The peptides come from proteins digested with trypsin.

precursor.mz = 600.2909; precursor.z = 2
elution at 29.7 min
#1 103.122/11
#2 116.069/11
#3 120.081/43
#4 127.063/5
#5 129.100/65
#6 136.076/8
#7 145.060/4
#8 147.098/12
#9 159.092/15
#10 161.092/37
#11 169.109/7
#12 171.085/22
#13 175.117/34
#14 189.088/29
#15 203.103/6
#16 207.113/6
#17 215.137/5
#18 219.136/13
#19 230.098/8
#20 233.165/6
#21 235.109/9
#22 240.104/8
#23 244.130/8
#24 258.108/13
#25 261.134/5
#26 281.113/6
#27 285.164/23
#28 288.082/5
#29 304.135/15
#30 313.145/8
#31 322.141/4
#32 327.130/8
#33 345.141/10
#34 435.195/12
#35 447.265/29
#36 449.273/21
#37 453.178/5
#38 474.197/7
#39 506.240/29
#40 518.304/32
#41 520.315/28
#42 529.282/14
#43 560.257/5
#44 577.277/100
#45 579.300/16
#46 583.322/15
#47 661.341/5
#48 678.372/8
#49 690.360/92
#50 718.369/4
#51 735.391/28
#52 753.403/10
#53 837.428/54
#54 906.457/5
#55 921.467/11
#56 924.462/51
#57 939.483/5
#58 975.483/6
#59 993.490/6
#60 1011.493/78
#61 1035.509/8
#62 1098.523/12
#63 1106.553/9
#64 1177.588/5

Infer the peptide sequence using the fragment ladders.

The 2+ precursor ion, m/z 600.2909, has neutral mass 1198.567 Da.

y series, C-terminal residue first, counted from water plus a proton (19.018):
y1 175.117: +156.099 = R
y? 506.240: +331.123 = a gap of unknown composition
y? 577.277: +71.037 = A
y? 690.360: +113.083 = L/I
y? 837.428: +147.068 = F
y? 924.462: +87.034 = S
y? 1011.493: +87.031 = S
y? 1098.523: +87.030 = S
From the final y ion to the full peptide (MH+): 101.05 = T

Reading, N- to C-terminus: TSSSFLA[gap 331.123]R (unresolved stretches are given as masses). Read L as L or I.

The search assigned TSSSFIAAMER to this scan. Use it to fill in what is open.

AME accounts for the 331.123 gap (calc. 331.120).
Total: 1198.565 Da calculated, 1198.567 Da from the precursor.

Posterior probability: 0.99
Assignments: imm(F) 120.081, a2 161.092, y1 175.117, b2 189.088, SF-28 internal 207.113, SF internal 235.109, b3-18 258.108, SSF internal 322.141, b4-18 345.141, y4 506.240, y5 577.277, y6 690.360, y7 837.428, y8-18 906.457, y8 924.462, y9-18 993.490, y9 1011.493, y10 1098.523